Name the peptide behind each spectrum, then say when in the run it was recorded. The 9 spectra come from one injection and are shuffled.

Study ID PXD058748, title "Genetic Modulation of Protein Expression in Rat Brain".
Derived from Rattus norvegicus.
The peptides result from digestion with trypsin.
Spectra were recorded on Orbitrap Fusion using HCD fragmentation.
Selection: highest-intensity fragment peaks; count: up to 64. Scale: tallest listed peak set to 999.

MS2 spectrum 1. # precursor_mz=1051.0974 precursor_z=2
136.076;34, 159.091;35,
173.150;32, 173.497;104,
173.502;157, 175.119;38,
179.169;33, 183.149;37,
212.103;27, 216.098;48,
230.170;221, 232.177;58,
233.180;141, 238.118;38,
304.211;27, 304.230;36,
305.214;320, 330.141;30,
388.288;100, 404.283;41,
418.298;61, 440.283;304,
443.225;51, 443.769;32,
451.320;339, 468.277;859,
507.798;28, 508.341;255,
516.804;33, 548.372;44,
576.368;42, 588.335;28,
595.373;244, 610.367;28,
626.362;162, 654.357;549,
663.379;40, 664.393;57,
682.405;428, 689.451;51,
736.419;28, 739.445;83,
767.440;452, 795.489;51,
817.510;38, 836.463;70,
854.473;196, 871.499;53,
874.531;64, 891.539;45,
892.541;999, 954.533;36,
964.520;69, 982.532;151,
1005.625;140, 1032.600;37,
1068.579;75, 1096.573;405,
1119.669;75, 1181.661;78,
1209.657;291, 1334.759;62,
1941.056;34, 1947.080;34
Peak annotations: 451.320 [y1 +K(tmtpro)], 508.341 [y2 +G], 595.373 [y3 +S], 682.405 [y4 +S], 795.489 [y5 +I], 892.541 [y6 +P], 1005.625 [y7 +L], 1119.669 [y8 +N], 1334.759 [y10 +SQ], 468.277 [b1 +(tmtpro)-Y], 654.357 [b2 +W], 767.440 [b3 +L], 854.473 [b4 +S], 982.532 [b5 +Q], 1096.573 [b6 +N], 1209.657 [b7 +L], 664.393 [y4-H2O], 874.531 [y6-H2O], 836.463 [b4-H2O], 964.520 [b5-H2O], 440.283 [a1], 626.362 [a2], 739.445 [a3], 954.533 [a5], 1068.579 [a6], 1181.661 [a7], 216.098 [SQ internal], 330.141 [SQN internal], 443.225 [LSQN internal], 136.076 [imm(Y)], 159.091 [imm(W)], 305.214 [intact tag]
Peptide matches:
1) (tmtpro)-YWLSQNLPISSGK(tmtpro) | almost certain, 99%
tR = 89.4 min

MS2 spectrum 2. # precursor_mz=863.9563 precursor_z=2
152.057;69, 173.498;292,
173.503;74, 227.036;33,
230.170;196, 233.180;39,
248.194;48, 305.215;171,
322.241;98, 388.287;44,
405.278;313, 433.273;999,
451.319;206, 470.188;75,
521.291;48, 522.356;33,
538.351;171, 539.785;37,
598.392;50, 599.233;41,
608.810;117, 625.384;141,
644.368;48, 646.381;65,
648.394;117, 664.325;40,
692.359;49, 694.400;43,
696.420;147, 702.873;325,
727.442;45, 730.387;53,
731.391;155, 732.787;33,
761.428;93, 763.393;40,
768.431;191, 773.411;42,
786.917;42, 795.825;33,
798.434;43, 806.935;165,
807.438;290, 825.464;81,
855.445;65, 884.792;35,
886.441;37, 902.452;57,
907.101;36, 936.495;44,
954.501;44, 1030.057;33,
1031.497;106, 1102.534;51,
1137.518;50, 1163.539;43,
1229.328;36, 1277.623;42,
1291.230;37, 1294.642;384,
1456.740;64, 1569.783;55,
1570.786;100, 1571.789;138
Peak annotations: 451.319 [y1 +K(tmtpro)], 538.351 [y2 +S], 625.384 [y3 +S], 696.420 [y4 +A], 825.464 [y5 +E], 954.501 [y6 +E], 1294.642 [y9 +PNE], 433.273 [b1 +(tmtpro)-Q], 644.368 [b3 +PN], 773.411 [b4 +E], 902.452 [b5 +E], 1031.497 [b6 +E], 1102.534 [b7 +A], 936.495 [y6-H2O], 1277.623 [y9-NH3], 405.278 [a1], 855.445 [parent-NH3(2+)], 470.188 [PNEE internal], 599.233 [PNEEE internal], 305.215 [intact tag]
Peptide matches:
1) (tmtpro)-QPNEEEASSK(tmtpro) | almost certain, 99%
tR = 17.6 min

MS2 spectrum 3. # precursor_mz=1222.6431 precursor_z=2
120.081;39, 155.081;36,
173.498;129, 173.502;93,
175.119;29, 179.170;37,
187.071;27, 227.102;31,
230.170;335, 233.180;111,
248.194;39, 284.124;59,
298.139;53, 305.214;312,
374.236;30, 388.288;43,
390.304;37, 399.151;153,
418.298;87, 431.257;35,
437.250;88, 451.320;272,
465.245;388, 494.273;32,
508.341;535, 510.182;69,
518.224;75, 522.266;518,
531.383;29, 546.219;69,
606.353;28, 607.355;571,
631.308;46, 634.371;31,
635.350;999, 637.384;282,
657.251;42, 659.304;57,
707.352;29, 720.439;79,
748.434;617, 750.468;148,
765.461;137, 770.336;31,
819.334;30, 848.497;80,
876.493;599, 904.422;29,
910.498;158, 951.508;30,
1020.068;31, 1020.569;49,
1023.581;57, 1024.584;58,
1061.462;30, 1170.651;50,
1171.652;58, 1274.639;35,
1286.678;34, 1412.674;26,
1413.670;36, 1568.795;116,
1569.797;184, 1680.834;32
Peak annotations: 451.320 [y1 +K(tmtpro)], 508.341 [y2 +G], 637.384 [y3 +E], 750.468 [y4 +L], 910.498 [y5 +C(cam)], 1023.581 [y6 +L], 1170.651 [y7 +F], 1568.795 [y11], 465.245 [b1 +(tmtpro)-C(cam)], 522.266 [b2 +G], 635.350 [b3 +I], 748.434 [b4 +I], 876.493 [b5 +Q], 1274.639 [b9], 437.250 [a1], 494.273 [a2], 607.355 [a3], 720.439 [a4], 848.497 [a5], 155.081 [PG internal], 187.071 [GE internal], 284.124 [PGE internal], 399.151 [PGED internal], 546.219 [PGEDF internal], 659.304 [PGEDFL internal], 120.081 [imm(F)], 305.214 [intact tag], 1024.584 [y6 M+1], 1171.652 [y7 M+1], 1569.797 [y11 M+1]
Peptide matches:
1) (tmtpro)-C(cam)GIIQPGEDFLC(cam)LEGK(tmtpro) | almost certain, 99%
tR = 92.6 min

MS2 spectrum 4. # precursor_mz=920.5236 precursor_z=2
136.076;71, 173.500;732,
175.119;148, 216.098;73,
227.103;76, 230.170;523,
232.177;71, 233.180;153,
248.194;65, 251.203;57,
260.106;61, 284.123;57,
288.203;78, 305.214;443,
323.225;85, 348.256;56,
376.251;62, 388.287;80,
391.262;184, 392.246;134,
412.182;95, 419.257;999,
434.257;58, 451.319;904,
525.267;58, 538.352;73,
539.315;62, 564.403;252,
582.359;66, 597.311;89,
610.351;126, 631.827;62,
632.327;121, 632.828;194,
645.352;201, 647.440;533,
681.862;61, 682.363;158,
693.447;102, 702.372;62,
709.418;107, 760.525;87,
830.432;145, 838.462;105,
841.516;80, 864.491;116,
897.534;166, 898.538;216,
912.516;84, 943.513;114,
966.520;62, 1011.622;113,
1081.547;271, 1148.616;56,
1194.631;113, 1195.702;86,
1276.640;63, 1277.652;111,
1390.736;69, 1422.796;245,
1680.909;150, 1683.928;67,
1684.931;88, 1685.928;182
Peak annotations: 451.319 [y1 +K(tmtpro)], 564.403 [y2 +L], 693.447 [y3 +E], 897.534 [y5 +GF], 1195.702 [y8 +GQL], 419.257 [b1 +(tmtpro)-N], 645.352 [b3 +PE], 702.372 [b4 +G], 830.432 [b5 +Q], 943.513 [b6 +L], 1276.640 [b9 +GFE], 391.262 [a1], 284.123 [PEG internal], 412.182 [PEGQ internal], 525.267 [PEGQL internal], 305.214 [intact tag]
Peptide matches:
1) (tmtpro)-NPEGQLGFELK(tmtpro) | almost certain, 99%
tR = 73.6 min

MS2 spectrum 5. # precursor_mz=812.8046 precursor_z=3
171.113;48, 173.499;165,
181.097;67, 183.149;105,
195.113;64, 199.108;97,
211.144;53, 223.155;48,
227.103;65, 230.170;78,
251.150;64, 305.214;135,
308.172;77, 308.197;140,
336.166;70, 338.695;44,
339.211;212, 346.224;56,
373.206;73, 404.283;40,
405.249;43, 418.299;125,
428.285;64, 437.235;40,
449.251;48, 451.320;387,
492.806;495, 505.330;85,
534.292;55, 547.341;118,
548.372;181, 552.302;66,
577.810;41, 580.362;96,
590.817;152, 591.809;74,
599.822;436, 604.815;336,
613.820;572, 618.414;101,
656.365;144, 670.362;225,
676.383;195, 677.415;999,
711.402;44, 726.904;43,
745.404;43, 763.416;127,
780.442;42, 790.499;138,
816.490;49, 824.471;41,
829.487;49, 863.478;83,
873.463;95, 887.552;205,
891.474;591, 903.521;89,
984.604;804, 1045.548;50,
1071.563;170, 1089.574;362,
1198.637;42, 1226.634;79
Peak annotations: 451.320 [y1 +K(tmtpro)], 580.362 [y2 +E], 677.415 [y3 +P], 339.211 [y3(2+)], 790.499 [y4 +L], 887.552 [y5 +P], 984.604 [y6 +P], 492.806 [y6(2+)], 418.299 [b1 +(tmtpro)-L], 547.341 [b2 +E], 676.383 [b3 +E], 763.416 [b4 +S], 891.474 [b5 +Q], 1089.574 [b7 +PT], 1226.634 [b8 +H], 613.820 [b8(2+)], 670.362 [b9(2+) +L], 726.904 [b10(2+) +I], 745.404 [b4-H2O], 873.463 [b5-H2O], 1071.563 [b7-H2O], 604.815 [b8-H2O(2+)], 863.478 [a5], 1198.637 [a8], 171.113 [PT-CO internal], 181.097 [PT-H2O internal], 183.149 [IP-CO internal], 195.113 [PP internal], 199.108 [PT internal], 211.144 [IP internal], 223.155 [HL-CO internal], 227.103 [PE internal], 251.150 [HL internal], 308.197 [IPP internal], 336.166 [PTH internal], 405.249 [PPLP internal], 449.251 [PTHL internal], 534.292 [PPLPE internal], 305.214 [intact tag]
Peptide matches:
1) (tmtpro)-LEESQPTHLIPPLPEK(tmtpro) | almost certain, 99%
tR = 82.5 min

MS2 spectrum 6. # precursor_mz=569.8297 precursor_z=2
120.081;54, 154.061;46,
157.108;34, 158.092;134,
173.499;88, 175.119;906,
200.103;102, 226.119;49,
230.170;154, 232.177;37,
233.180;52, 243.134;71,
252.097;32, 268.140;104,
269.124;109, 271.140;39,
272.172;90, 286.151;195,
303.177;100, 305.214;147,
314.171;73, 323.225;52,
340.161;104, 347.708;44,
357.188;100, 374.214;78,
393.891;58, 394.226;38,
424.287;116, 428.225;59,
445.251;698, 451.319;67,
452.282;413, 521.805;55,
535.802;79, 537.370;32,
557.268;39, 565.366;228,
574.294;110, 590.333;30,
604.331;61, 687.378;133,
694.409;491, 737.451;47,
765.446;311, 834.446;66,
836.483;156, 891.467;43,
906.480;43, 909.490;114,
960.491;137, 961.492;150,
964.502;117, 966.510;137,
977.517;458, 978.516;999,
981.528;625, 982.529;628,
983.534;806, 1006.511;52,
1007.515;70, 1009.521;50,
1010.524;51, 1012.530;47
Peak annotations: 175.119 [y1 +R], 303.177 [y2 +Q], 374.214 [y3 +A], 445.251 [y4 +A], 574.294 [y5 +E], 687.378 [y6 +I], 452.282 [b1 +(tmtpro)-F], 565.366 [b2 +I], 694.409 [b3 +E], 765.446 [b4 +A], 836.483 [b5 +A], 157.108 [y1-H2O], 158.092 [y1-NH3], 286.151 [y2-NH3], 357.188 [y3-NH3], 428.225 [y4-NH3], 557.268 [y5-NH3], 424.287 [a1], 537.370 [a2], 737.451 [a4], 200.103 [AQ internal], 243.134 [IE internal], 271.140 [AAQ internal], 314.171 [IEA internal], 120.081 [imm(F)], 305.214 [intact tag]
Peptide matches:
1) (tmtpro)-FIEAAQR | almost certain, 99%
tR = 33.7 min

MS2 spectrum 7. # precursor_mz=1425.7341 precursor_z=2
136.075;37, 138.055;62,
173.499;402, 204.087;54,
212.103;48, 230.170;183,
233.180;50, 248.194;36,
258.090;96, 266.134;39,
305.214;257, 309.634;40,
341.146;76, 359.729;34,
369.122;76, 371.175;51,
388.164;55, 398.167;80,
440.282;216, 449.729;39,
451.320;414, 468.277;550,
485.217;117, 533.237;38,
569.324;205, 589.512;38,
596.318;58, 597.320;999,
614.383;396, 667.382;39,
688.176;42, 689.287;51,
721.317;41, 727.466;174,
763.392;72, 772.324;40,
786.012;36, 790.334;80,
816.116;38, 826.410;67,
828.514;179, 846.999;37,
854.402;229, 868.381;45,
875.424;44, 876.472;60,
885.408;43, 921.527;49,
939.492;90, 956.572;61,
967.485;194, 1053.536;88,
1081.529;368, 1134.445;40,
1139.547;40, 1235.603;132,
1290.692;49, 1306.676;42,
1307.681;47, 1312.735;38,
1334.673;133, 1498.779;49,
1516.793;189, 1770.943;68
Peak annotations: 451.320 [y1 +K(tmtpro)], 614.383 [y2 +Y], 727.466 [y3 +L], 828.514 [y4 +T], 956.572 [y5 +Q], 1290.692 [y8 +NGY], 1516.793 [y10 +PE], 468.277 [b1 +(tmtpro)-Y], 597.320 [b2 +E], 854.402 [b4 +PC(cam)], 967.485 [b5 +L], 1081.529 [b6 +N], 1235.603 [b8 +PG], 1334.673 [b9 +V], 1498.779 [y10-H2O], 876.472 [y13-H2O(2+)], 440.282 [a1], 569.324 [a2], 826.410 [a4], 939.492 [a5], 1053.536 [a6], 1306.676 [a9], 212.103 [NP internal], 258.090 [PC(cam) internal], 341.146 [PEN internal], 371.175 [PC(cam)L internal], 388.164 [C(cam)LN internal], 398.167 [PENG internal], 485.217 [PC(cam)LN internal], 689.287 [PENGYQ internal], 136.075 [imm(Y)], 305.214 [intact tag], 1307.681 [a9 M+1]
Peptide matches:
1) (tmtpro)-YEPC(cam)LNPGVPENGYQTLYK(tmtpro) | almost certain, 99%
tR = 80.2 min

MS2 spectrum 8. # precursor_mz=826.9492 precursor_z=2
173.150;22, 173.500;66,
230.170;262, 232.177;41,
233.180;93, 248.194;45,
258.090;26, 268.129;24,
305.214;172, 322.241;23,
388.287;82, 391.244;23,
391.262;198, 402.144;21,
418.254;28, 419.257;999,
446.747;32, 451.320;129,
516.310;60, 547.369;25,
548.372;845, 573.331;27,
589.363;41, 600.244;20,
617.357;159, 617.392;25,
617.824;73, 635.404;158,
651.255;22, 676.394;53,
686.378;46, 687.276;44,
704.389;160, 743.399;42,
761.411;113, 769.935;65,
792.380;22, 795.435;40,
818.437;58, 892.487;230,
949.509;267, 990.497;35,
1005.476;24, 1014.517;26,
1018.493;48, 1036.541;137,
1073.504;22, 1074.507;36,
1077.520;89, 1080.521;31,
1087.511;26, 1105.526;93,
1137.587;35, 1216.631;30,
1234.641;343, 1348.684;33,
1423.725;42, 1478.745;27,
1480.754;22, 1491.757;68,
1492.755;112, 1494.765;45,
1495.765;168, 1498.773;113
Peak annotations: 451.320 [y1 +K(tmtpro)], 548.372 [y2 +P], 635.404 [y3 +S], 795.435 [y4 +C(cam)], 892.487 [y5 +P], 446.747 [y5(2+)], 949.509 [y6 +G], 1036.541 [y7 +S], 1137.587 [y8 +T], 1234.641 [y9 +P], 617.824 [y9(2+)], 419.257 [b1 +(tmtpro)-N], 516.310 [b2 +P], 617.357 [b3 +T], 704.389 [b4 +S], 761.411 [b5 +G], 1018.493 [b7 +PC(cam)], 1105.526 [b8 +S], 617.392 [y3-H2O], 1216.631 [y9-H2O], 686.378 [b4-H2O], 743.399 [b5-H2O], 1087.511 [b8-H2O], 391.262 [a1], 589.363 [a3], 676.394 [a4], 990.497 [a7], 818.437 [parent-NH3(2+)], 258.090 [PC(cam) internal], 402.144 [SGPC(cam) internal], 600.244 [PTSGPC(cam) internal], 305.214 [intact tag]
Peptide matches:
1) (tmtpro)-NPTSGPC(cam)SPK(tmtpro) | almost certain, 99%
tR = 22.0 min

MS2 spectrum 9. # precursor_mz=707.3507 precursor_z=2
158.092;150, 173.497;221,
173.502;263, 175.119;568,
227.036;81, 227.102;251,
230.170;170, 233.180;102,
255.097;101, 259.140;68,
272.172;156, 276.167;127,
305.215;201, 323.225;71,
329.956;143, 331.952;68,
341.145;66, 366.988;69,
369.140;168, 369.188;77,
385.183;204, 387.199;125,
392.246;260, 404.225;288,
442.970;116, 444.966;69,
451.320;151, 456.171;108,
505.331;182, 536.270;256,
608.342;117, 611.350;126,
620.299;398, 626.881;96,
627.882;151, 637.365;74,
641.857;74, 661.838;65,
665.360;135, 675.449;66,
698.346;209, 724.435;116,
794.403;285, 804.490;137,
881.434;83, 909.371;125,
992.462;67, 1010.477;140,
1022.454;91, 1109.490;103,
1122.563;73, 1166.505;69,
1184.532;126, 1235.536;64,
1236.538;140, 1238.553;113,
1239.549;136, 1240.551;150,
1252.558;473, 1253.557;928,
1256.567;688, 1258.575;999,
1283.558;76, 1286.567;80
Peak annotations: 175.119 [y1 +R], 276.167 [y2 +T], 404.225 [y3 +Q], 620.299 [y5 +SE], 909.371 [y7 +C(cam)E], 1022.454 [y8 +L], 392.246 [b1 +(tmtpro)-S], 505.331 [b2 +L], 665.360 [b3 +C(cam)], 794.403 [b4 +E], 881.434 [b5 +S], 1010.477 [b6 +E], 158.092 [y1-NH3], 259.140 [y2-NH3], 387.199 [y3-NH3], 992.462 [b6-H2O], 637.365 [a3], 698.346 [parent-H2O(2+)], 305.215 [intact tag]
Peptide matches:
1) (tmtpro)-SLC(cam)ESEQTR | almost certain, 99%
tR = 17.0 min